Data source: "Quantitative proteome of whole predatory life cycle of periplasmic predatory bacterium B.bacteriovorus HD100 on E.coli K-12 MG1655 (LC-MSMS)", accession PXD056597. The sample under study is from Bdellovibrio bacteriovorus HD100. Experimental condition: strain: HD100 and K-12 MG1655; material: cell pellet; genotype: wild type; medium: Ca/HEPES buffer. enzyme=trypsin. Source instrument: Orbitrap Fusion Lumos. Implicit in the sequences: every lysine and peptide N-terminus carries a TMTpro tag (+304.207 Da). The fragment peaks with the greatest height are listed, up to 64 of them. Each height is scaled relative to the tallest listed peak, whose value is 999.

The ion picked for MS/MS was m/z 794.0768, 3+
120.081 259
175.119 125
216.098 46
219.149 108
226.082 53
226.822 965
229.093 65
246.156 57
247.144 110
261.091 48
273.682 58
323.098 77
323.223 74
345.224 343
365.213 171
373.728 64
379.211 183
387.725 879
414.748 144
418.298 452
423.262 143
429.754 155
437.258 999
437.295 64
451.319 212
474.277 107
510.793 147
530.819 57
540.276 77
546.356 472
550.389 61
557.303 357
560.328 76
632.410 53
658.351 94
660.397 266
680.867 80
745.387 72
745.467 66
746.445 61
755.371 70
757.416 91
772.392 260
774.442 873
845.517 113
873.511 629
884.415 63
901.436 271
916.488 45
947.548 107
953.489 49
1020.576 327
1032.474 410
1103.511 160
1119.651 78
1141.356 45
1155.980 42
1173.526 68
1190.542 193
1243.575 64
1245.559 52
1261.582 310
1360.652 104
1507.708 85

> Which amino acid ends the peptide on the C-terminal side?
Arginine, i.e. R.

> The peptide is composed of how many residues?
Peptide length = 19 residues.

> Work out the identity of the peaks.
774.442,b4
873.511,b5
546.356,b2
418.298,b1
1032.474,y9
557.303,y5
345.224,y3
1020.576,b6
1261.582,y12
901.436,y8
660.397,b3
772.392,y7
120.081,immonium F
1190.542,y11
1103.511,y10
175.119,y1
845.517,a5
247.144,internal VF
219.149,internal VF-CO
1360.652,y13
658.351,y6
757.416,b4-NH3
1507.708,y14
1119.651,b7
540.276,y5-NH3
755.371,y7-NH3
1173.526,y11-NH3
229.093,internal NN
1243.575,y12-H2O
884.415,y8-NH3
746.445,a4
246.156,y2
632.410,a3
261.091,internal ME
216.098,internal NT

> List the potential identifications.
LQNNVFVASAMENTPDVAR [99%]

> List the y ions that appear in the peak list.
y1, y2, y3, y5, y6, y7, y8, y9, y10, y11, y12, y13 and y14.

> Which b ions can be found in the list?
b1, b2, b3, b4, b5, b6 and b7.

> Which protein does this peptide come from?
Cytochrome c domain-containing protein (Bd3207, Q6MIF2), residues 220 to 238.